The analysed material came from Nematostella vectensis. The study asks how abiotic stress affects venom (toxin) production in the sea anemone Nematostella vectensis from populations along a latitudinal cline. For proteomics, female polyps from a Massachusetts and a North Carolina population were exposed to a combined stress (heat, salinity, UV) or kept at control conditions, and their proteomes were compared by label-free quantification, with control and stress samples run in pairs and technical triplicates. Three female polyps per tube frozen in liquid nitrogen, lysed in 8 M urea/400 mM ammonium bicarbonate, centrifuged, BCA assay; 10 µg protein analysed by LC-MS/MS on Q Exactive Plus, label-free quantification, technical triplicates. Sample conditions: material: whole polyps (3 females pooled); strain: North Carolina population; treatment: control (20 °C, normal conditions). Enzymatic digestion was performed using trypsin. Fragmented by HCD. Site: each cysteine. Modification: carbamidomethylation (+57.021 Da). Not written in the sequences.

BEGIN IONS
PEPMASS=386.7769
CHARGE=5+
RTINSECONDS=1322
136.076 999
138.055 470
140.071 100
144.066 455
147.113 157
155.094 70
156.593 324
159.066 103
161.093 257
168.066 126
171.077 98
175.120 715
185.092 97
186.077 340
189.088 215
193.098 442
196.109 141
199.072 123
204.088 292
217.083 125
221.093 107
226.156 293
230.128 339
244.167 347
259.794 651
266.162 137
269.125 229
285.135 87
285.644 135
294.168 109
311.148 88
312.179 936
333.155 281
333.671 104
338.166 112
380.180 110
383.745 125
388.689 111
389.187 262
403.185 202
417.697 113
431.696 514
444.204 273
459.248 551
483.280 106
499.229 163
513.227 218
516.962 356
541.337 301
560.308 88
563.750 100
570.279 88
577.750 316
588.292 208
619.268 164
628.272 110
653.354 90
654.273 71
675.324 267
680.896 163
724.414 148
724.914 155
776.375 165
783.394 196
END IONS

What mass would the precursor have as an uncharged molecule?
That works out to 1928.848 Da: (m/z − 1.00728) × 5.

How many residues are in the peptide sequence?
It contains 16 residues.

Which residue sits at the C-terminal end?
R, arginine.

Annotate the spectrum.
- 175.120: y1 +R
- 312.179: y2 +H
- 156.593: y2++
- 459.248: y3 +F
- 230.128: y3++
- 588.292: y4 +E
- 675.324: y5 +S
- 338.166: y5++
- 776.375: y6 +T
- 388.689: y6++
- 266.162: b2 +HK
- 403.185: b7++
- 269.125: b7+++
- 431.696: b8++ +G
- 513.227: b9++ +Y
- 577.750: b10++ +E
- 628.272: b11++ +T
- 294.168: y2-H2O
- 570.279: y4-H2O
- 285.644: y4-H2O++
- 380.180: y6-NH3++
- 444.204: y7-H2O++
- 619.268: b11-H2O++
- 161.093: internal TS-CO
- 171.077: internal TS-H2O
- 189.088: internal TS
- 193.098: internal GY-CO
- 199.072: internal SE-H2O
- 217.083: internal SE
- 221.093: internal GY
- 285.135: internal FH
- 136.076: imm(Y)

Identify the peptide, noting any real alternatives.
HKSEGEHGYETSEFHR, very strong

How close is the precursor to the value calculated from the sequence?
Referenced to the computed m/z of 386.7753, the error is +4.1 ppm.

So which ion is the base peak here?
Identity of m/z 136.076: imm(Y) - the immonium ion of tyrosine.